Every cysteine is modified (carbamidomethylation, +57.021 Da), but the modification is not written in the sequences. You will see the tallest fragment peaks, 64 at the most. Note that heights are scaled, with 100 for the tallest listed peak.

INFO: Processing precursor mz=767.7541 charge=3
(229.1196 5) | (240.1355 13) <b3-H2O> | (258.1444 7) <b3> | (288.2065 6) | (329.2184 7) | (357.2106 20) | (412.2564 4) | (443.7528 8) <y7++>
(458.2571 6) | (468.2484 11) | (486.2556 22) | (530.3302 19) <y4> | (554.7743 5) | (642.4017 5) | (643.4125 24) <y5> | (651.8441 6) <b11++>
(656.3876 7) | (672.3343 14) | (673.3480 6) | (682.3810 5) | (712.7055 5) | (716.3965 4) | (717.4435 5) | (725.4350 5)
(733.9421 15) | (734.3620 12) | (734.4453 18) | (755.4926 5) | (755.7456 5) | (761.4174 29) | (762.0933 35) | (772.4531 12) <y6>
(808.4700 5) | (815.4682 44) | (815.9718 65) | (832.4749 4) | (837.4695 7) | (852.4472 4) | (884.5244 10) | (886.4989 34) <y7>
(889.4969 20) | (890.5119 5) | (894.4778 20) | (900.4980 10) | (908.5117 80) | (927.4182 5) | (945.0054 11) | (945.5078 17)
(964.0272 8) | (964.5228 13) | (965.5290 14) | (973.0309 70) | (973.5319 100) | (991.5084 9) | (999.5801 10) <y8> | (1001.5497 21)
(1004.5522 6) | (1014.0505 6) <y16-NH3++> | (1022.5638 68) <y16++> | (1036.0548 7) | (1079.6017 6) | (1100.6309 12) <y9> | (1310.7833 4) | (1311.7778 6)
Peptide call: GSLIEWYRPVTLNELLQ[Deamidated]LR
Chance of being right: 95%
Modifications: deamidation on Q17
Chemical formula: C106H169N27O30
Monoisotopic mass: 2300.2529 Da
Precursor mass error: -5.4 ppm
Backbone bonds with an ion: 7 of 18
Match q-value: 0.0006
Order not shown by the fragments: G1-L3, I4-V10, L16-R19

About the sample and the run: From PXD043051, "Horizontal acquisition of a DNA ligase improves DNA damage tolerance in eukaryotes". Sampled organism(s): Adineta vaga. The sample: material: whole animal soluble protein extract. The protein sample was treated with trypsin for digestion. Instrument: timsTOF Pro.